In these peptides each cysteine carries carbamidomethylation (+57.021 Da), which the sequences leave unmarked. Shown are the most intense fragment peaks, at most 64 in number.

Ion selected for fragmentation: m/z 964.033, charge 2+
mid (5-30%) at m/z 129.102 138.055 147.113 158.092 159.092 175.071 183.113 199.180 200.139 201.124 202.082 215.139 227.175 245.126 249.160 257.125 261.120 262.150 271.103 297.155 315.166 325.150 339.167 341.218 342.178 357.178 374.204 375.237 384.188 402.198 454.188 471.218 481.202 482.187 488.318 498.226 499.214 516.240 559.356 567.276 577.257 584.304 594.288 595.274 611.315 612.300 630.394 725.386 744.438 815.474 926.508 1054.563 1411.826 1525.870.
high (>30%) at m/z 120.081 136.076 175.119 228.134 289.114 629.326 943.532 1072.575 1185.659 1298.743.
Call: SSNLNIIIEQANAAILSR (prob. 0.99)
Theoretical neutral mass: 1926.0534 Da; Explained intensity: 78%; Backbone bonds with an ion: 16 of 17; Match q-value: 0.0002; Protein: TPR domain protein (TDE_0447, Q73QJ6); Species: Treponema denticola; Order not fixed by the main ion series: none
Fragment annotation:
y1-NH3: 158.09
b2: 175.07
y1: 175.12
internal-LS-H2O: 183.11
internal-II-CO: 199.18
internal-NL-CO: 200.14
internal-LS: 201.12
internal-SN: 202.08
internal-II: 227.18
internal-NL: 228.13
y2-NH3: 245.13
internal-ANA: 257.13
a3: 261.12
y2: 262.15
b3-H2O: 271.10
b3: 289.11
internal-SNL-H2O: 297.16
internal-SNL: 315.17
internal-LNI: 341.22
internal-NLN: 342.18
a4: 374.20
y3: 375.24
b4-H2O: 384.19
b4: 402.20
y4: 488.32
b5-H2O: 498.23
b5-NH3: 499.21
b5: 516.24
y5: 559.36
b6-H2O: 611.32
b6-NH3: 612.30
b6: 629.33
y6: 630.39
b7-NH3: 725.39
y7: 744.44
y8: 815.47
y9-NH3: 926.51
y9: 943.53
y10-H2O: 1054.56
y10: 1072.58
y11: 1185.66
y12: 1298.74
y13: 1411.83
y14: 1525.87

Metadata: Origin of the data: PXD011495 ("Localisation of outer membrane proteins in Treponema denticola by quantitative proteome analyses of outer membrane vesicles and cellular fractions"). The sample was sourced from Treponema denticola ATCC 35405. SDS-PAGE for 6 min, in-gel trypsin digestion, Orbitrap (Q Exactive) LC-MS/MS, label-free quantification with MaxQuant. Sample conditions: strain: ATCC 35405. Protease used: trypsin. The spectra were recorded on Q Exactive.